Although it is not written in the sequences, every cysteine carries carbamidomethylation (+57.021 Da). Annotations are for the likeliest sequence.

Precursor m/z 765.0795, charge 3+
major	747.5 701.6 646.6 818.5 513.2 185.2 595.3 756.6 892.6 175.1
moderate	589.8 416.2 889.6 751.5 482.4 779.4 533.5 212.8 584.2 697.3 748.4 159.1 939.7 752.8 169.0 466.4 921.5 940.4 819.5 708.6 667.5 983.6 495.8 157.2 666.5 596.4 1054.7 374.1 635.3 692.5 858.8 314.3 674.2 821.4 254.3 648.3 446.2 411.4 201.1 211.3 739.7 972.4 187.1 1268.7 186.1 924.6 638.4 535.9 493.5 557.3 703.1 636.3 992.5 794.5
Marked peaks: 175.1 = y1 +R, 416.2 = y4 +AAV, 747.5 = y7 +TTE, 818.5 = y8 +A, 889.6 = y9 +A, 595.3 = y11(2+) +WN, 701.6 = y13(2+) +PD, 185.2 = b2 +AL, 466.4 = b5 +LPA, 708.6 = b7 +LE, 779.4 = b8 +A, 892.6 = b9 +L, 703.1 = b13(2+), 939.7 = b18(2+), 692.5 = y13-18(2+), 157.2 = a2 or y1-18, 159.1 = imm. W, 748.4 = y7+i, 819.5 = y8+i
Putative peptide: ALLPALEALPDWNAATTEAAVR
How sure: near certain, 99%
Alternative assignments: -
Modified residues: none; Chemical formula: C103H165N27O32; Share of listed intensity explained: 41%; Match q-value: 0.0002; Protein match: Glutamate--tRNA ligase 1 (gltX1, A9W910); Residues: 401-422; Precursor neutral mass: 2292.217 Da; Order taken from the database: A1-L2, L3-A5, L6-E7, P10-D11, W12-N13, T16-E18, A19-V21

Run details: Sample species: Methylorubrum extorquens PA1. Sample conditions: strain: PA1; material: bacterial cells. Digestion: trypsin. Spectra were recorded on Orbitrap Fusion using HCD fragmentation. Low-resolution MS/MS; allow 0.5 m/z on fragment masses.